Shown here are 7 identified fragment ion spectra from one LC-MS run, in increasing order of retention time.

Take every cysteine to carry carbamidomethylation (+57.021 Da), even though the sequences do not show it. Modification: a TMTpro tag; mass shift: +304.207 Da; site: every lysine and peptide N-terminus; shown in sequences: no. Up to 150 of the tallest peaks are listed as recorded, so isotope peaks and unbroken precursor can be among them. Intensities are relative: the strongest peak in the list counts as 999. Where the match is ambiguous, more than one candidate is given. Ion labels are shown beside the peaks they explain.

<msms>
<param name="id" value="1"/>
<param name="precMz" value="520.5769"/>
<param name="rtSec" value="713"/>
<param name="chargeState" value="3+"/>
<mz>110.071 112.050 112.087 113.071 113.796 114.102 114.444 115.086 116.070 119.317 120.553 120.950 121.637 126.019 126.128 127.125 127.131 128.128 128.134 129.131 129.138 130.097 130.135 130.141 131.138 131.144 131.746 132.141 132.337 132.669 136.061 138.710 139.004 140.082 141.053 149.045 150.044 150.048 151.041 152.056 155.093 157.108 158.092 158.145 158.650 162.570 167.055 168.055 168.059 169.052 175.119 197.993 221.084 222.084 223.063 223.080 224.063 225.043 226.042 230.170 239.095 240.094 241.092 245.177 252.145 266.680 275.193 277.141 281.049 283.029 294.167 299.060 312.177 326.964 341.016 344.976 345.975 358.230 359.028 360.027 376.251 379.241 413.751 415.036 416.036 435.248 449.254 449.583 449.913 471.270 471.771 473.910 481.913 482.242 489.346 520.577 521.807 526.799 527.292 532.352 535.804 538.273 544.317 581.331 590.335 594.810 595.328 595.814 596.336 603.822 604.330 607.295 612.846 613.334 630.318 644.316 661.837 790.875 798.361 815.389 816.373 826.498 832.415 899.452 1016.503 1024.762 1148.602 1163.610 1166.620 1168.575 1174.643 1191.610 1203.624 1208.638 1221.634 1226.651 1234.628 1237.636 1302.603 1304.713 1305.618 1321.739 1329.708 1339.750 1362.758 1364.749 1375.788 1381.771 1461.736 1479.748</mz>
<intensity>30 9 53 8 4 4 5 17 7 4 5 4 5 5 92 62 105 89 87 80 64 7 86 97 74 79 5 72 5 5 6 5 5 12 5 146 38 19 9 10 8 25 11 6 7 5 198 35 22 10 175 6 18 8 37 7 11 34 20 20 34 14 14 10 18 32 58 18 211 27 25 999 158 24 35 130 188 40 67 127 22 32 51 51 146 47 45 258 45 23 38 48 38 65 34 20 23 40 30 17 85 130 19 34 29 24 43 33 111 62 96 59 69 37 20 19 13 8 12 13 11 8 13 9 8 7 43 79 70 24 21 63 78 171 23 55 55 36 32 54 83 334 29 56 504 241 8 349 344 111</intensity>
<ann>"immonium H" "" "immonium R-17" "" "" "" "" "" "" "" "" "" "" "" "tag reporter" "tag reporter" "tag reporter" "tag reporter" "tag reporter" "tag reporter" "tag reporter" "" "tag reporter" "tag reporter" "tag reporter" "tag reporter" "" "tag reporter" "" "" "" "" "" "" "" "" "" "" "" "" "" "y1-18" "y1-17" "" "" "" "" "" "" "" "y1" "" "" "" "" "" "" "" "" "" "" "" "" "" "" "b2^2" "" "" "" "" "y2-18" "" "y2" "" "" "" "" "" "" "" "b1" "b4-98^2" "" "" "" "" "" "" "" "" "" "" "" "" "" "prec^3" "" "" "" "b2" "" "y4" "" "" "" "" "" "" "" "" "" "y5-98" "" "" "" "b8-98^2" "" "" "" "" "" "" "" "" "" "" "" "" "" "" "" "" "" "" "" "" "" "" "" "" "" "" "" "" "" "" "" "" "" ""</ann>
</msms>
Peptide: ARS[Phospho]RS[Phospho]PEHR
Match confidence: probable
Modified residues: phosphorylation on S3 and phosphorylation on S5
Protein: E3 ubiquitin-protein ligase RLIM (Rlim, Q9WTV7)
Protein's organism: Mus musculus

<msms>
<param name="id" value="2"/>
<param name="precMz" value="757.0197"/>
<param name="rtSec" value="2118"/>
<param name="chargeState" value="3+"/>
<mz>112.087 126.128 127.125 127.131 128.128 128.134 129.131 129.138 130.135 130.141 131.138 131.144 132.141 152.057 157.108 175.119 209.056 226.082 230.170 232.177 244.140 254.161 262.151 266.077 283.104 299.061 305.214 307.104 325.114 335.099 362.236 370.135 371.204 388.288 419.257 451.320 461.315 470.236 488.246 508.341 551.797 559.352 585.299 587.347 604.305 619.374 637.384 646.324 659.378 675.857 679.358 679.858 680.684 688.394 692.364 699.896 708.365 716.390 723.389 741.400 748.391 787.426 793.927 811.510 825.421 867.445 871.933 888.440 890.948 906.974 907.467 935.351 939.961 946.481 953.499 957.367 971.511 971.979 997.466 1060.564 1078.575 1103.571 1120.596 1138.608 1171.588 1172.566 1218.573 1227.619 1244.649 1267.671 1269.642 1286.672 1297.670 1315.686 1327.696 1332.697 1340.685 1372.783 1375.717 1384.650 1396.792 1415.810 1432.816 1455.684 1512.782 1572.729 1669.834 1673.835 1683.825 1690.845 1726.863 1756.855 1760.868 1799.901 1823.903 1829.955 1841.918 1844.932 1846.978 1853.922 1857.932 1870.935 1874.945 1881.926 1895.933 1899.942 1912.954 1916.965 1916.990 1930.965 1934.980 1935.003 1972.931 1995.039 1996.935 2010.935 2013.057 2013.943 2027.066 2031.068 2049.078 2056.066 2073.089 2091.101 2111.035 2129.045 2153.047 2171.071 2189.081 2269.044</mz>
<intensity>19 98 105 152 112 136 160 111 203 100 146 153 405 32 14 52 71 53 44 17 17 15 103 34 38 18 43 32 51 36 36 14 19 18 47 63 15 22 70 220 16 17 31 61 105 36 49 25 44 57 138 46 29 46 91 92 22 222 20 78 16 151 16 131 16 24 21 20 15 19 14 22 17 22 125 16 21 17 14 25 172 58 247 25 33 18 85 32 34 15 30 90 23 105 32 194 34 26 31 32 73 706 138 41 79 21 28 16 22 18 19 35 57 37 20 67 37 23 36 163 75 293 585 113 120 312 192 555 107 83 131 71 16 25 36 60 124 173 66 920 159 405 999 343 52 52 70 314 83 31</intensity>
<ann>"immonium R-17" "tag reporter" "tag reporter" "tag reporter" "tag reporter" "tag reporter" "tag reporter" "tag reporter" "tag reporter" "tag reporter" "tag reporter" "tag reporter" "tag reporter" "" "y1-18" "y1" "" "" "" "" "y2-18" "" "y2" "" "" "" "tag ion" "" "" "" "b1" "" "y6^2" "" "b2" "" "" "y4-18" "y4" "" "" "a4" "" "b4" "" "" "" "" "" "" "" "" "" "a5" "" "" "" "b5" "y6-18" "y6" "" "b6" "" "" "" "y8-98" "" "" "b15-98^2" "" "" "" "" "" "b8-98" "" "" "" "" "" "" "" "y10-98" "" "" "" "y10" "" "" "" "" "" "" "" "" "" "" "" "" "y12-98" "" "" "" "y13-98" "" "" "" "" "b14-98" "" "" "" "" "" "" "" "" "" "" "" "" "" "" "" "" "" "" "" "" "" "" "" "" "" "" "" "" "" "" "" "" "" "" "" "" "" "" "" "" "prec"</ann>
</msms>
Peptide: GGPAEAPS[Phospho]PRGS[Phospho]PRPESR
Match confidence: probable
Modified residues: phosphorylation on S8 and phosphorylation on S12
Protein: Transmembrane protein 245 (Tmem245, B1AZA5)
Protein's organism: Mus musculus

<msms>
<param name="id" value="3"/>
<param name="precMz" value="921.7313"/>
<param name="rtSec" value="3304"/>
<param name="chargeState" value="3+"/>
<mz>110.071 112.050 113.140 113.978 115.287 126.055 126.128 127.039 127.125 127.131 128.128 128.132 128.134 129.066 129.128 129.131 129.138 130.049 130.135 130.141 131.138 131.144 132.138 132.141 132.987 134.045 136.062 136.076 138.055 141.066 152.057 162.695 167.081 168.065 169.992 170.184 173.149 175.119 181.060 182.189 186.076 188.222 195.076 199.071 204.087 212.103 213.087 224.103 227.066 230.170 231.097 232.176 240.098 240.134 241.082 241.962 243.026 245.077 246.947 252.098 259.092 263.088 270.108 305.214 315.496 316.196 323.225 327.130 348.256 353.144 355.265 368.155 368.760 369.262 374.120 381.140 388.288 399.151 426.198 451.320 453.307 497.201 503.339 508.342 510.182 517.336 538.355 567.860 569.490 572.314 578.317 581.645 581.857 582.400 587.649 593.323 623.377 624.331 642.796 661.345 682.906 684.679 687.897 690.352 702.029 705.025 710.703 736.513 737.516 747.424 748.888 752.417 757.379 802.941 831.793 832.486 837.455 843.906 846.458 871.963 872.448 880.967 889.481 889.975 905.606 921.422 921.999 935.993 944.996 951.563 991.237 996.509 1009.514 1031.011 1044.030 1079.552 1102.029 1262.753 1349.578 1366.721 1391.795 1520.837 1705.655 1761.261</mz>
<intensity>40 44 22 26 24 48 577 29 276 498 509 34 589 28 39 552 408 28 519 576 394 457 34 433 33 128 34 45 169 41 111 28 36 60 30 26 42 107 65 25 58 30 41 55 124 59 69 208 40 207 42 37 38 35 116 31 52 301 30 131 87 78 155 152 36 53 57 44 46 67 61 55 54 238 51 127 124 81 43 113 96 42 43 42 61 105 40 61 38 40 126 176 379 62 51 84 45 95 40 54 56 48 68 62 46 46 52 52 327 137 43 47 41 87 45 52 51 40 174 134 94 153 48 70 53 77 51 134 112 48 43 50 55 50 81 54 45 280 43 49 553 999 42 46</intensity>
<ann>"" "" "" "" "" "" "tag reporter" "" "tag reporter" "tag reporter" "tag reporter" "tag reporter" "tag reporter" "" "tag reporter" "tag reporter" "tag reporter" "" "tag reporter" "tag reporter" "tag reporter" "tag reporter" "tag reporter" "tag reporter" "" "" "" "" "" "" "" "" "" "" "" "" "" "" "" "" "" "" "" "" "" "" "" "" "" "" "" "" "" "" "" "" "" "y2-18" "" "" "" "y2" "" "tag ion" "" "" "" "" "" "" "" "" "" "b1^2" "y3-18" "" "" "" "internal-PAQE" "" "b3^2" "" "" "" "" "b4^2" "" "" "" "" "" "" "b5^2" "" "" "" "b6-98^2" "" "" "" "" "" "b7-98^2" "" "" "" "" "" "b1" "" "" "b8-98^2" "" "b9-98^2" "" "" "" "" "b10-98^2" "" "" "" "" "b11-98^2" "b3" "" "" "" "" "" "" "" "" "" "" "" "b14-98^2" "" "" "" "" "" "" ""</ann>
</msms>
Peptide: KPAQET[Phospho]EETSSQES[Phospho]AEED
Match confidence: probable
Competing matches: KPAQET[Phospho]EETSS[Phospho]QESAEED [outside chance]
Localization is not certain.
Modified residues: phosphorylation on T6 and phosphorylation on S14
Protein: High mobility group protein HMGI-C (Hmga2, P52927)
Protein's organism: Mus musculus

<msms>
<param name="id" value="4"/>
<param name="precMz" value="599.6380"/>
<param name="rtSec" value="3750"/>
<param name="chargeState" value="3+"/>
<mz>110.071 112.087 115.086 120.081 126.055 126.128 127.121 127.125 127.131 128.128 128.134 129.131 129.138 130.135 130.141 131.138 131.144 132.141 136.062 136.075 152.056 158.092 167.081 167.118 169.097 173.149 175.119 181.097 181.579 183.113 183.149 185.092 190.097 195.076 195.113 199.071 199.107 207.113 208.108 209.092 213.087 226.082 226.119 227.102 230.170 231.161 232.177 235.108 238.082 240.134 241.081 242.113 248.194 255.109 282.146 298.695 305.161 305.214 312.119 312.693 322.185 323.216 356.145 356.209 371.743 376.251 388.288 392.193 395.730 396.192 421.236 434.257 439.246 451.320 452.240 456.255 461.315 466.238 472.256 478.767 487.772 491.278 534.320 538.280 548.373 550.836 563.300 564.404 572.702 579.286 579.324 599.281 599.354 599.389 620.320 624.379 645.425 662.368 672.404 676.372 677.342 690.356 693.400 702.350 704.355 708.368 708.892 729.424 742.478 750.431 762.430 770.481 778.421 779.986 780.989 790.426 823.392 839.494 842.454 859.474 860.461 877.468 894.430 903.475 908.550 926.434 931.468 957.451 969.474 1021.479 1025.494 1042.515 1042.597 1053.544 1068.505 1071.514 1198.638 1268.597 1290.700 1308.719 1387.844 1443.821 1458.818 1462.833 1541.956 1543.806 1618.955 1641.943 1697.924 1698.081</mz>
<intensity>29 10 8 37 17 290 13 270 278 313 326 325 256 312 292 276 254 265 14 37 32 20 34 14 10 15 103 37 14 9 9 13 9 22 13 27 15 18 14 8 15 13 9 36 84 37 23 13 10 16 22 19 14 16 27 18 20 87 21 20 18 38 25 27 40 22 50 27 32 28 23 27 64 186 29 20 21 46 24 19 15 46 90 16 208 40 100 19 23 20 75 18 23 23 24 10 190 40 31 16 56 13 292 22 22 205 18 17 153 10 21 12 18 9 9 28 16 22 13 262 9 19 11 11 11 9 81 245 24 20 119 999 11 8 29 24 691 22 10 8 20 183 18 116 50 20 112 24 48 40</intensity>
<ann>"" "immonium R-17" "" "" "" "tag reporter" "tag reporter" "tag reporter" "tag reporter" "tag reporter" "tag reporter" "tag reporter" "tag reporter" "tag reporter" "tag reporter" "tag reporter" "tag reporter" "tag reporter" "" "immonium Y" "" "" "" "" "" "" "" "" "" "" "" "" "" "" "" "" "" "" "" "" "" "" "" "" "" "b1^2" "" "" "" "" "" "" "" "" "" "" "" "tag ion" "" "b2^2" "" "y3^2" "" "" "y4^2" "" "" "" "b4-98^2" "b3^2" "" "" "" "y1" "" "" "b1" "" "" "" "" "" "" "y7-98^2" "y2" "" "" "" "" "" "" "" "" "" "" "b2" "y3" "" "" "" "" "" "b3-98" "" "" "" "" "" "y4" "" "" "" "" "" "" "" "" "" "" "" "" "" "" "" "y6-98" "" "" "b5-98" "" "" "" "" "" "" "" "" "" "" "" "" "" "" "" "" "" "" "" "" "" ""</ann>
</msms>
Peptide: RYS[Phospho]PS[Phospho]PPPK
Match confidence: secure
Modified residues: phosphorylation on S3 and phosphorylation on S5
Protein: Serine/arginine repetitive matrix protein 1 (Srrm1, Q52KI8)
Protein's organism: Mus musculus
Further peaks fit a co-eluting peptide: ADEGISFR/2 at m/z 599.82, with y1 175.12, y2 322.19, b2 491.28, y5 579.32, b3 620.32, b4 677.34, y6 708.37, b5 790.43, y7 823.39

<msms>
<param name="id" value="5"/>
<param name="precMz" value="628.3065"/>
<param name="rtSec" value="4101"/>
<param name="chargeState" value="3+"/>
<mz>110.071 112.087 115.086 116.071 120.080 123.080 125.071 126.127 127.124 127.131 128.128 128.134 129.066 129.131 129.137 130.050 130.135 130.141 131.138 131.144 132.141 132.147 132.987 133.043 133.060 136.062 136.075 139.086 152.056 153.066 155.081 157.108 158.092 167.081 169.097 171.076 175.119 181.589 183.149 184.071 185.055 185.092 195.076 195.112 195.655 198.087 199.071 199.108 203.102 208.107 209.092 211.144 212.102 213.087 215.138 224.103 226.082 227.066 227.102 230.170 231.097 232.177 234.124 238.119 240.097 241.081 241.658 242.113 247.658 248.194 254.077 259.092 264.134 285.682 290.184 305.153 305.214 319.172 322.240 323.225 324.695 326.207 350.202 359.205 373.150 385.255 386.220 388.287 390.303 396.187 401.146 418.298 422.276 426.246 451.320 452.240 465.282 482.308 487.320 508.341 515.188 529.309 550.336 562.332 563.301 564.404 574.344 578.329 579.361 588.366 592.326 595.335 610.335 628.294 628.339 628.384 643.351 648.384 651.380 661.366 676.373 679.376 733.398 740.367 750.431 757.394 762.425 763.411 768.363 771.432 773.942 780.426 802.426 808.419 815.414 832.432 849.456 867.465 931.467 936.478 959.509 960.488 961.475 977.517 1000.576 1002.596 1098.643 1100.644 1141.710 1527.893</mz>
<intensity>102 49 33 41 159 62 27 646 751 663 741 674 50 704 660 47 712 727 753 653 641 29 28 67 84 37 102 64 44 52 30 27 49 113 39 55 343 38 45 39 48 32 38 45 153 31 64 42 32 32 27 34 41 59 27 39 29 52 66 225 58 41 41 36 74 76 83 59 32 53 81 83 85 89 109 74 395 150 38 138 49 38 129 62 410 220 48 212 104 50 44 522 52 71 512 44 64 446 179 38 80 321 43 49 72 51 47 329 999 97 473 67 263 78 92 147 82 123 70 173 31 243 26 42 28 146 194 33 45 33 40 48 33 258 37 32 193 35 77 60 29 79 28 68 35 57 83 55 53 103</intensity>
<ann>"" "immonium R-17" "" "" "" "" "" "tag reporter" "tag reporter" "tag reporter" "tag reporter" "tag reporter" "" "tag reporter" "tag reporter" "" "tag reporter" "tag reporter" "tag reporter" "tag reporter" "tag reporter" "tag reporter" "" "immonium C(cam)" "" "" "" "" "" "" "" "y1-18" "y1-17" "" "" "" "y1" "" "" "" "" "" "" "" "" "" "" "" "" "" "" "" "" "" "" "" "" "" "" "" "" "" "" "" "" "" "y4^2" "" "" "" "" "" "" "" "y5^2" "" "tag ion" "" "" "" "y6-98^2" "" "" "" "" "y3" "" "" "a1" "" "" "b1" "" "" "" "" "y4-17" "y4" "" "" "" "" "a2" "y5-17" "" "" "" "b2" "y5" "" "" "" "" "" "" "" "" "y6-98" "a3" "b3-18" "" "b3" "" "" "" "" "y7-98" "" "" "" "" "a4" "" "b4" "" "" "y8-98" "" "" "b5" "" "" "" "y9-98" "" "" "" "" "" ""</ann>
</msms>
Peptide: ICTEQSNS[Phospho]PPPIR
Match confidence: secure
Modified residues: phosphorylation on S8
Protein: Tyrosine-protein phosphatase non-receptor type 14 (Ptpn14, Q62130)
Protein's organism: Mus musculus

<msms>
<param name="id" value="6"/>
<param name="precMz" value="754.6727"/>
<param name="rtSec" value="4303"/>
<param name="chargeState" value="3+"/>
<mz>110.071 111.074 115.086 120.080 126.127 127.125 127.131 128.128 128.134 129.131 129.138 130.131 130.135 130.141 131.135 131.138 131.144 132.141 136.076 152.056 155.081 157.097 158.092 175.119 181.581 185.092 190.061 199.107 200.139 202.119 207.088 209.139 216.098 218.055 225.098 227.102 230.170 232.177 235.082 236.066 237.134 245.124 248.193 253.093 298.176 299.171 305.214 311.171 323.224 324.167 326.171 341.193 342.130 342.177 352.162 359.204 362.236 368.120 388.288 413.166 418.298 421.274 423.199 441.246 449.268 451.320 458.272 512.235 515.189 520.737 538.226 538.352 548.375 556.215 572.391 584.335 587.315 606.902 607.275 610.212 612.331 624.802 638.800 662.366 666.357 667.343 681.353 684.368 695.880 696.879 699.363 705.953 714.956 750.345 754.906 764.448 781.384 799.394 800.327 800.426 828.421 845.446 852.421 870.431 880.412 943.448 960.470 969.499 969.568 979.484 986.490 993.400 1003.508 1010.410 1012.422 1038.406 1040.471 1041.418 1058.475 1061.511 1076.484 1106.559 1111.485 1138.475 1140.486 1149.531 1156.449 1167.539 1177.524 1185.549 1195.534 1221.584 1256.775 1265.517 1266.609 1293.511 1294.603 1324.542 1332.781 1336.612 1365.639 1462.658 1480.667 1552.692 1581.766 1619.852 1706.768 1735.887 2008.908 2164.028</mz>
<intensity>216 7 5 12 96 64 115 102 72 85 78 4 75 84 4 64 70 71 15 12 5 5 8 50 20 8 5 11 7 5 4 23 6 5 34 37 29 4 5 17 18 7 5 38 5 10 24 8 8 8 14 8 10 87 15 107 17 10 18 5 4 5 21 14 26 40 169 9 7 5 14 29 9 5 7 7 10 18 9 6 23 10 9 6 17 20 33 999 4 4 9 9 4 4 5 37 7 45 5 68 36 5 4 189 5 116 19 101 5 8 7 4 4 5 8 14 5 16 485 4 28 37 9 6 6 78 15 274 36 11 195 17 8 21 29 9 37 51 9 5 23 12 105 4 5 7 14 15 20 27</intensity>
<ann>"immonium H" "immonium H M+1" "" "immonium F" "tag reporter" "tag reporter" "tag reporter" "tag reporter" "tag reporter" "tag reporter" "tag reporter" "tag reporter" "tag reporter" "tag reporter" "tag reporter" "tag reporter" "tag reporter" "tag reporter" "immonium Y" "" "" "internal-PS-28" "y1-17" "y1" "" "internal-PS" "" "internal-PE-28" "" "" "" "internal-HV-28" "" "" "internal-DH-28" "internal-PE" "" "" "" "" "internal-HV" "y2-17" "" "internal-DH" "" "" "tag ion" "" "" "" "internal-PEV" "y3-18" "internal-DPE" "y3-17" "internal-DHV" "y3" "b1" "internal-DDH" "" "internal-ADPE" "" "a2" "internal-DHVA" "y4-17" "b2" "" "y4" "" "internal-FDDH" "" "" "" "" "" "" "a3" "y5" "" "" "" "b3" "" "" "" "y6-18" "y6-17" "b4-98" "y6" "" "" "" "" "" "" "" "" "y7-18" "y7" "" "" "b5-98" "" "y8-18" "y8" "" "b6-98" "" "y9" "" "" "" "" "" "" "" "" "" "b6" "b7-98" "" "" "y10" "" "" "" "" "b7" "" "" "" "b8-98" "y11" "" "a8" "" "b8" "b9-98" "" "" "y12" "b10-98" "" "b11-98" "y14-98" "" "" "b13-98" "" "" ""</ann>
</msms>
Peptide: GSYS[Phospho]FDDHVADPEVPSR
Match confidence: secure
Modified residues: phosphorylation on S4
Protein: Transcription factor HIVEP3 (Hivep3, A2A884)
Protein's organism: Mus musculus

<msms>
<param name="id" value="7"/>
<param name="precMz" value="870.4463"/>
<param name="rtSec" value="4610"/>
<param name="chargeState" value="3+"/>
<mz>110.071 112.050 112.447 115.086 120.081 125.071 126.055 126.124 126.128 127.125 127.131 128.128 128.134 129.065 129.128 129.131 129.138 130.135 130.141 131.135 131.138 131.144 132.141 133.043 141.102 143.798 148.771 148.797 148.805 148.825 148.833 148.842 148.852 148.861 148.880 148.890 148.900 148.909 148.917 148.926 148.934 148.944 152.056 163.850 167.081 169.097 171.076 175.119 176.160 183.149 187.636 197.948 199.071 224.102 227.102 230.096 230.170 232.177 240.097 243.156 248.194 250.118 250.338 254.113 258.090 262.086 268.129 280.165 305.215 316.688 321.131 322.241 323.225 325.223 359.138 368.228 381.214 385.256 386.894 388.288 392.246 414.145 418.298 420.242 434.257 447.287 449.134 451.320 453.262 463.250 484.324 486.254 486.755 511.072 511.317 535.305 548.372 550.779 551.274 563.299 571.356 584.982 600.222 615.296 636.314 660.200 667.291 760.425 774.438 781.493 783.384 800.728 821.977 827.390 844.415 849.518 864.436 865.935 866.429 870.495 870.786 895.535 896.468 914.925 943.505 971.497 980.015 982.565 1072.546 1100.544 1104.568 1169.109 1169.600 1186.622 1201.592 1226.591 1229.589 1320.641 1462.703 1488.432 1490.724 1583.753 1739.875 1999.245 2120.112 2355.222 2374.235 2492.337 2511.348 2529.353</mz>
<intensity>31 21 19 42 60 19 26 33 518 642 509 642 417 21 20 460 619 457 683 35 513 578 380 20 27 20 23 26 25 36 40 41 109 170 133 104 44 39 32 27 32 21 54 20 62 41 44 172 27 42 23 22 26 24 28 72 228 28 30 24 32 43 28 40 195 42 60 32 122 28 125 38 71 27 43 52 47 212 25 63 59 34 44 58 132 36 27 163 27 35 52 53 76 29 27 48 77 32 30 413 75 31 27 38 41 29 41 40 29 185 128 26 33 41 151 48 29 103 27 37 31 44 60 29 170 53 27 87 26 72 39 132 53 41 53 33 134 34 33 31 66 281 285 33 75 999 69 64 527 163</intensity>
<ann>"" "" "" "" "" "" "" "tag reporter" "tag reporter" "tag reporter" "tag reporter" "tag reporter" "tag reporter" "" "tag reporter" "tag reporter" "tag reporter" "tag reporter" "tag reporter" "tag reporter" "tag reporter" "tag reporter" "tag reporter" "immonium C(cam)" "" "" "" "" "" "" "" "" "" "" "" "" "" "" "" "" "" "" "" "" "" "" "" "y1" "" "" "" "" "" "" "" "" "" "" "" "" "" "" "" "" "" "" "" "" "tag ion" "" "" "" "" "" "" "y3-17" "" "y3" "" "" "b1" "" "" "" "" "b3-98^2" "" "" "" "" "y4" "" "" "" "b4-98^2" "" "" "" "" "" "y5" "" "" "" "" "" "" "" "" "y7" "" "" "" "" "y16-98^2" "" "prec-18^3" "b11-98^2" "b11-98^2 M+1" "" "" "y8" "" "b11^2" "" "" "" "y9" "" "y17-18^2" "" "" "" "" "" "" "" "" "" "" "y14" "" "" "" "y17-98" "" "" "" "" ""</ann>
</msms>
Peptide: SKS[Phospho]QSSSSCSNPISVPLR
Match confidence: probable
Modified residues: phosphorylation on S3
Protein: Insulin receptor substrate 1 (Irs1, P35569)
Protein's organism: Mus musculus

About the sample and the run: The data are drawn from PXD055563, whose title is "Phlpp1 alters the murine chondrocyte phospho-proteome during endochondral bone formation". Sample organism: Mus musculus. The sample: material: chondrocytes; extract: phosphopeptide enriched (Fe-NTA); fraction: 05. The proteins had been digested by trypsin. The spectra were recorded on Orbitrap Fusion Lumos.